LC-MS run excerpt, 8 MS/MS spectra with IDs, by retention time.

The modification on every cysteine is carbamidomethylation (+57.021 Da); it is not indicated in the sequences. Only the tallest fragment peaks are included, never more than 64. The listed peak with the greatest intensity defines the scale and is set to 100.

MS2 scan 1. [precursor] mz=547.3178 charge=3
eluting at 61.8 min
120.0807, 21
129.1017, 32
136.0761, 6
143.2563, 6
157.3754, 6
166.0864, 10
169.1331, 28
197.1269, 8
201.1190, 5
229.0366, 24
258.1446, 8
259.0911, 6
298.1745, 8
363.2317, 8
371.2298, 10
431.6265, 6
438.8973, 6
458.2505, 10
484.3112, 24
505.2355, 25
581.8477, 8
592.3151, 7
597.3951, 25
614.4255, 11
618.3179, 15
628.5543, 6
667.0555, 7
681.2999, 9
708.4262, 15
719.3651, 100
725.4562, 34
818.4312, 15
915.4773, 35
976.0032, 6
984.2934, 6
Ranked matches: {"KELLLQPVTISRNE": "99%"}
Assignments:
120.0807, 21 [?]
129.1017, 32 [?]
136.0761, 6 [?]
143.2563, 6 [?]
157.3754, 6 [?]
166.0864, 10 [?]
169.1331, 28 [int PV-CO]
197.1269, 8 [int PV]
201.1190, 5 [?]
229.0366, 24 [?]
258.1446, 8 [b2]
259.0911, 6 [?]
298.1745, 8 [int PVT]
363.2317, 8 [b6++]
371.2298, 10 [b3]
431.6265, 6 [?]
438.8973, 6 [?]
458.2505, 10 [y8++]
484.3112, 24 [b4]
505.2355, 25 [y4]
581.8477, 8 [?]
592.3151, 7 [?]
597.3951, 25 [b5]
614.4255, 11 [?]
618.3179, 15 [y5]
628.5543, 6 [?]
667.0555, 7 [?]
681.2999, 9 [?]
708.4262, 15 [b6-NH3]
719.3651, 100 [y6]
725.4562, 34 [b6]
818.4312, 15 [y7]
915.4773, 35 [y8]
976.0032, 6 [?]
984.2934, 6 [?]

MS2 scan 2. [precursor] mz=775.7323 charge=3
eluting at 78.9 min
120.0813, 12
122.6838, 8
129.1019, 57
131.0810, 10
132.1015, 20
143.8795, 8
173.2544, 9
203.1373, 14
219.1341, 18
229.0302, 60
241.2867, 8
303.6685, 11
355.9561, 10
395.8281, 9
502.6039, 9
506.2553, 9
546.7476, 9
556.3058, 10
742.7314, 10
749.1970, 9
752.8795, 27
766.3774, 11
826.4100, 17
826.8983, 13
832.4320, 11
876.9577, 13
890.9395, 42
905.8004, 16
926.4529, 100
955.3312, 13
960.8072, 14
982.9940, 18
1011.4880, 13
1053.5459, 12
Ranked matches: {"KHINDSAPEVRDAAFEALGTAL": "90%"}
Assignments:
120.0813, 12 [immonium F]
122.6838, 8 [?]
129.1019, 57 [?]
131.0810, 10 [?]
132.1015, 20 [y1]
143.8795, 8 [?]
173.2544, 9 [?]
203.1373, 14 [y2]
219.1341, 18 [?]
229.0302, 60 [?]
241.2867, 8 [?]
303.6685, 11 [?]
355.9561, 10 [?]
395.8281, 9 [?]
502.6039, 9 [?]
506.2553, 9 [?]
546.7476, 9 [?]
556.3058, 10 [?]
742.7314, 10 [?]
749.1970, 9 [?]
752.8795, 27 [b14++]
766.3774, 11 [b7]
826.4100, 17 [b15++]
826.8983, 13 [?]
832.4320, 11 [?]
876.9577, 13 [?]
890.9395, 42 [b16++]
905.8004, 16 [?]
926.4529, 100 [b17++]
955.3312, 13 [?]
960.8072, 14 [?]
982.9940, 18 [b18++]
1011.4880, 13 [b19++]
1053.5459, 12 [?]

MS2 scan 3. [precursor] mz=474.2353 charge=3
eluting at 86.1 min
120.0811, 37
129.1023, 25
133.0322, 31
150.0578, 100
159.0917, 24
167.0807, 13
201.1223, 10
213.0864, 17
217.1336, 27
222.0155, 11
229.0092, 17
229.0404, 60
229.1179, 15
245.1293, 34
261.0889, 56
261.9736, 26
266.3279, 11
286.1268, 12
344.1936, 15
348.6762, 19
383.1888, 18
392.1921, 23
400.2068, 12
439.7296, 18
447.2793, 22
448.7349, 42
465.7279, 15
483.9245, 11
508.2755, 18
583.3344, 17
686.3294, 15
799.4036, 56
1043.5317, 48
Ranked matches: {"KGHEFSIPFVEM": "90%"}
Assignments:
120.0811, 37 [immonium F]
129.1023, 25 [?]
133.0322, 31 [?]
150.0578, 100 [y1]
159.0917, 24 [?]
167.0807, 13 [?]
201.1223, 10 [int SI]
213.0864, 17 [?]
217.1336, 27 [int PF-CO]
222.0155, 11 [?]
229.0092, 17 [?]
229.0404, 60 [?]
229.1179, 15 [int VE]
245.1293, 34 [int PF]
261.0889, 56 [y2-H2O]
261.9736, 26 [?]
266.3279, 11 [?]
286.1268, 12 [?]
344.1936, 15 [int PFV]
348.6762, 19 [?]
383.1888, 18 [?]
392.1921, 23 [?]
400.2068, 12 [b7++]
439.7296, 18 [b8-H2O++]
447.2793, 22 [?]
448.7349, 42 [b8++]
465.7279, 15 [?]
483.9245, 11 [?]
508.2755, 18 [?]
583.3344, 17 [?]
686.3294, 15 [b6]
799.4036, 56 [b7]
1043.5317, 48 [b9]

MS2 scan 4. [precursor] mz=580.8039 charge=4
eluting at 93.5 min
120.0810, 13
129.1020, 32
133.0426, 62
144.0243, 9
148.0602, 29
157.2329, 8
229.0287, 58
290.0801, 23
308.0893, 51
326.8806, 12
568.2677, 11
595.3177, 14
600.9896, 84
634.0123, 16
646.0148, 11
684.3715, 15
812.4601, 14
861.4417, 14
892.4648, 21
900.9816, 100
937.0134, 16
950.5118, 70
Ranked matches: {"KDNINVKQTFERLVDVICE": "90%"}
Assignments:
120.0810, 13 [immonium F]
129.1020, 32 [?]
133.0426, 62 [immonium C(cam)]
144.0243, 9 [?]
148.0602, 29 [y1]
157.2329, 8 [?]
229.0287, 58 [?]
290.0801, 23 [y2-H2O]
308.0893, 51 [y2]
326.8806, 12 [?]
568.2677, 11 [b5-NH3]
595.3177, 14 [?]
600.9896, 84 [b15+++]
634.0123, 16 [b16+++]
646.0148, 11 [?]
684.3715, 15 [b6]
812.4601, 14 [b7]
861.4417, 14 [?]
892.4648, 21 [b15-NH3++]
900.9816, 100 [b15++]
937.0134, 16 [?]
950.5118, 70 [b16++]

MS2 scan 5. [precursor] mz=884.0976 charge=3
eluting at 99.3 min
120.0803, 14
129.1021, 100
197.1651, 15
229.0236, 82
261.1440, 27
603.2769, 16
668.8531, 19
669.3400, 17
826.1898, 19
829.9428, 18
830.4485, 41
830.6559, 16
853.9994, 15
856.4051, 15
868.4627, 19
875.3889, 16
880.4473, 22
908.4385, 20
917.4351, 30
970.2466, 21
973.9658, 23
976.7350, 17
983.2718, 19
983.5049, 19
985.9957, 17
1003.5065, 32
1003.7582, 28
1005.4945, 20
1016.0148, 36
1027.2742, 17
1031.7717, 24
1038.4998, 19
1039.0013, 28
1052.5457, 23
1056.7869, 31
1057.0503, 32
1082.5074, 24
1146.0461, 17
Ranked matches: {"KKAEGDLGPSWVCGFSNLESQVLE": "90%"}
Assignments:
120.0803, 14 [immonium F]
129.1021, 100 [b2++]
197.1651, 15 [?]
229.0236, 82 [?]
261.1440, 27 [y2]
603.2769, 16 [?]
668.8531, 19 [?]
669.3400, 17 [?]
826.1898, 19 [?]
829.9428, 18 [?]
830.4485, 41 [?]
830.6559, 16 [?]
853.9994, 15 [?]
856.4051, 15 [?]
868.4627, 19 [?]
875.3889, 16 [?]
880.4473, 22 [?]
908.4385, 20 [b17-H2O++]
917.4351, 30 [b17++]
970.2466, 21 [?]
973.9658, 23 [b18++]
976.7350, 17 [?]
983.2718, 19 [?]
983.5049, 19 [b10]
985.9957, 17 [?]
1003.5065, 32 [?]
1003.7582, 28 [?]
1005.4945, 20 [?]
1016.0148, 36 [?]
1027.2742, 17 [?]
1031.7717, 24 [?]
1038.4998, 19 [b19++]
1039.0013, 28 [b19++ M+1]
1052.5457, 23 [?]
1056.7869, 31 [?]
1057.0503, 32 [?]
1082.5074, 24 [?]
1146.0461, 17 [b21++]

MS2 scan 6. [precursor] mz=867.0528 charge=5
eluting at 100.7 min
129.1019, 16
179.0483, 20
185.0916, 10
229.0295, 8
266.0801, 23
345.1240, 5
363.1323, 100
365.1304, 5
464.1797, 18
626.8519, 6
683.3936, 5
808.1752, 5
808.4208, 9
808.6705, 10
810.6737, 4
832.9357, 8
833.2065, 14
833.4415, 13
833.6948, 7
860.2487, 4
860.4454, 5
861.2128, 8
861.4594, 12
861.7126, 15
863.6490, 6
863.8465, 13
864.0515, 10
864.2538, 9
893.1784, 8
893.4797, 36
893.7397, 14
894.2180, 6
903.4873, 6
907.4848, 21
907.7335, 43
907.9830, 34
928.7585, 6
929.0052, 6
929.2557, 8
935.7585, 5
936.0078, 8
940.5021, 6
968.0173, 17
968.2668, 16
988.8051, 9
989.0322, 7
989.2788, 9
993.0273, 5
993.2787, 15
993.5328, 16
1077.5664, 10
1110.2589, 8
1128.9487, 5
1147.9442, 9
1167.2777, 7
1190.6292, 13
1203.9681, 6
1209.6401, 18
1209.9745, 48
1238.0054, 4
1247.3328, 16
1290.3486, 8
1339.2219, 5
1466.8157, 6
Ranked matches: {"KDISSALRVNPALAELNLRSNELGDVGVHCVLQGLQTPSC": "90%"}
Assignments:
129.1019, 16 [?]
179.0483, 20 [y1]
185.0916, 10 [?]
229.0295, 8 [?]
266.0801, 23 [y2]
345.1240, 5 [y3-H2O]
363.1323, 100 [y3]
365.1304, 5 [?]
464.1797, 18 [y4]
626.8519, 6 [b12++]
683.3936, 5 [b13++]
808.1752, 5 [?]
808.4208, 9 [?]
808.6705, 10 [?]
810.6737, 4 [?]
832.9357, 8 [?]
833.2065, 14 [?]
833.4415, 13 [?]
833.6948, 7 [?]
860.2487, 4 [?]
860.4454, 5 [?]
861.2128, 8 [?]
861.4594, 12 [?]
861.7126, 15 [?]
863.6490, 6 [prec-NH3^5]
863.8465, 13 [prec-NH3^5 M+1]
864.0515, 10 [prec-NH3^5 M+2]
864.2538, 9 [prec-NH3^5 M+3]
893.1784, 8 [?]
893.4797, 36 [?]
893.7397, 14 [?]
894.2180, 6 [?]
903.4873, 6 [?]
907.4848, 21 [?]
907.7335, 43 [?]
907.9830, 34 [?]
928.7585, 6 [?]
929.0052, 6 [?]
929.2557, 8 [?]
935.7585, 5 [?]
936.0078, 8 [?]
940.5021, 6 [?]
968.0173, 17 [?]
968.2668, 16 [?]
988.8051, 9 [?]
989.0322, 7 [?]
989.2788, 9 [?]
993.0273, 5 [?]
993.2787, 15 [?]
993.5328, 16 [?]
1077.5664, 10 [?]
1110.2589, 8 [b31+++]
1128.9487, 5 [?]
1147.9442, 9 [b32+++]
1167.2777, 7 [?]
1190.6292, 13 [b33+++]
1203.9681, 6 [?]
1209.6401, 18 [b34+++]
1209.9745, 48 [b34+++ M+1]
1238.0054, 4 [?]
1247.3328, 16 [b35+++]
1290.3486, 8 [?]
1339.2219, 5 [b25++]
1466.8157, 6 [?]

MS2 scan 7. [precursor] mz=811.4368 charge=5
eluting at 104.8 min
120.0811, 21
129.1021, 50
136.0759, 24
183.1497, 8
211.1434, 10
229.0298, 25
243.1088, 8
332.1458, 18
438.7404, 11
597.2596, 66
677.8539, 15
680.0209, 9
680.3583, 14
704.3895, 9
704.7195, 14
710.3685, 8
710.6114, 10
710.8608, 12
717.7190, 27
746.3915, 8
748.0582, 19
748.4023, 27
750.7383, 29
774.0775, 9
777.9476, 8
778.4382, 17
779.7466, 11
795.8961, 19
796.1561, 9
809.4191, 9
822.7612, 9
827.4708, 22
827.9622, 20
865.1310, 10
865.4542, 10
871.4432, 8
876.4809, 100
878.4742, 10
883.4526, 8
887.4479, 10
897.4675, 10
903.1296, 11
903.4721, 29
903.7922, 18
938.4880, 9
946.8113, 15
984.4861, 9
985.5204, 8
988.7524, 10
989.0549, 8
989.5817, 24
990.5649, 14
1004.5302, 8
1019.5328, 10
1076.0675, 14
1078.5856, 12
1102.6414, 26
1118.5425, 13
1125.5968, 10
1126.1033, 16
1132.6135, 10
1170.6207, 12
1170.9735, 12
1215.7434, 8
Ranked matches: {"KSHEDPRVVAAVRESVNYLVSQQNMLLIPTSFSPLK": "90%"}
Assignments:
120.0811, 21 [immonium F]
129.1021, 50 [y1-H2O]
136.0759, 24 [immonium Y]
183.1497, 8 [int IP-CO]
211.1434, 10 [int IP]
229.0298, 25 [?]
243.1088, 8 [int QN]
332.1458, 18 [?]
438.7404, 11 [y8++]
597.2596, 66 [b5]
677.8539, 15 [?]
680.0209, 9 [b18+++]
680.3583, 14 [b18+++ M+1]
704.3895, 9 [?]
704.7195, 14 [?]
710.3685, 8 [?]
710.6114, 10 [?]
710.8608, 12 [?]
717.7190, 27 [b19+++]
746.3915, 8 [?]
748.0582, 19 [?]
748.4023, 27 [?]
750.7383, 29 [b20+++]
774.0775, 9 [?]
777.9476, 8 [?]
778.4382, 17 [?]
779.7466, 11 [b21+++]
795.8961, 19 [?]
796.1561, 9 [?]
809.4191, 9 [?]
822.7612, 9 [?]
827.4708, 22 [?]
827.9622, 20 [?]
865.1310, 10 [b23+++]
865.4542, 10 [?]
871.4432, 8 [?]
876.4809, 100 [y8]
878.4742, 10 [?]
883.4526, 8 [?]
887.4479, 10 [?]
897.4675, 10 [?]
903.1296, 11 [b24+++]
903.4721, 29 [b24+++ M+1]
903.7922, 18 [?]
938.4880, 9 [?]
946.8113, 15 [b25+++]
984.4861, 9 [?]
985.5204, 8 [?]
988.7524, 10 [?]
989.0549, 8 [?]
989.5817, 24 [y9]
990.5649, 14 [?]
1004.5302, 8 [?]
1019.5328, 10 [b18++]
1076.0675, 14 [b19++]
1078.5856, 12 [?]
1102.6414, 26 [y10]
1118.5425, 13 [?]
1125.5968, 10 [b20++]
1126.1033, 16 [b20++ M+1]
1132.6135, 10 [?]
1170.6207, 12 [?]
1170.9735, 12 [?]
1215.7434, 8 [y11]

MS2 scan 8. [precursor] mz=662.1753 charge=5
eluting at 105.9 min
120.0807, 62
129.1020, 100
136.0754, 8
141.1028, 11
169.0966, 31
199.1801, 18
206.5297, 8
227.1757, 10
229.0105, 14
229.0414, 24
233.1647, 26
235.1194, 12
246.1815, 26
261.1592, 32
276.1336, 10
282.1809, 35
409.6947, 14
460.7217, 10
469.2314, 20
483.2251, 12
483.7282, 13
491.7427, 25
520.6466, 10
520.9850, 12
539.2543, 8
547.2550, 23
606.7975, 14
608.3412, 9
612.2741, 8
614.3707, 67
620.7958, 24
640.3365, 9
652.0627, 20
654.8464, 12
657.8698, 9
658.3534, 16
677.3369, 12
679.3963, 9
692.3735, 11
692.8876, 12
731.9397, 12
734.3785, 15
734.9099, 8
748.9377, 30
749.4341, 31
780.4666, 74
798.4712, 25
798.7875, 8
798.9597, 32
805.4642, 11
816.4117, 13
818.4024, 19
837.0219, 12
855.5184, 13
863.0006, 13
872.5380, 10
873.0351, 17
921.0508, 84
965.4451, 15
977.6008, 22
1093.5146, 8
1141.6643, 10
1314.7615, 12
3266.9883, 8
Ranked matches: {"KKGSQECFQFILPALPHAIDLLRDAIVKV": "90%"}
Assignments:
120.0807, 62 [immonium F]
129.1020, 100 [b2++]
136.0754, 8 [?]
141.1028, 11 [int PA-CO]
169.0966, 31 [int PA]
199.1801, 18 [int IL-CO]
206.5297, 8 [?]
227.1757, 10 [int IL]
229.0105, 14 [?]
229.0414, 24 [?]
233.1647, 26 [int FI-CO]
235.1194, 12 [int PH]
246.1815, 26 [y2]
261.1592, 32 [int FI]
276.1336, 10 [int FQ]
282.1809, 35 [int LPA]
409.6947, 14 [b7++]
460.7217, 10 [?]
469.2314, 20 [?]
483.2251, 12 [b8++]
483.7282, 13 [b8++ M+1]
491.7427, 25 [?]
520.6466, 10 [y14+++]
520.9850, 12 [y14+++ M+1]
539.2543, 8 [?]
547.2550, 23 [b9++]
606.7975, 14 [?]
608.3412, 9 [?]
612.2741, 8 [b10-NH3++]
614.3707, 67 [y17+++]
620.7958, 24 [b10++]
640.3365, 9 [b6-H2O]
652.0627, 20 [y18+++]
654.8464, 12 [?]
657.8698, 9 [?]
658.3534, 16 [b6]
677.3369, 12 [b11++]
679.3963, 9 [?]
692.3735, 11 [?]
692.8876, 12 [?]
731.9397, 12 [y13++]
734.3785, 15 [?]
734.9099, 8 [?]
748.9377, 30 [?]
749.4341, 31 [?]
780.4666, 74 [y14++]
798.4712, 25 [?]
798.7875, 8 [?]
798.9597, 32 [?]
805.4642, 11 [?]
816.4117, 13 [?]
818.4024, 19 [?]
837.0219, 12 [y15++]
855.5184, 13 [?]
863.0006, 13 [?]
872.5380, 10 [y16++]
873.0351, 17 [y16++ M+1]
921.0508, 84 [y17++]
965.4451, 15 [b8]
977.6008, 22 [y18++]
1093.5146, 8 [b9]
1141.6643, 10 [?]
1314.7615, 12 [?]
3266.9883, 8 [?]

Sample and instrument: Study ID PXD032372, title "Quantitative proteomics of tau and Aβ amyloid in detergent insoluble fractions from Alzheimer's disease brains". The sample comes from Homo sapiens. Sample details: material: frontal cortex; clinical group: Alzheimer's disease. Protease for the digest: Lys-N. Instrument used: Orbitrap Eclipse. Fragmentation used: HCD.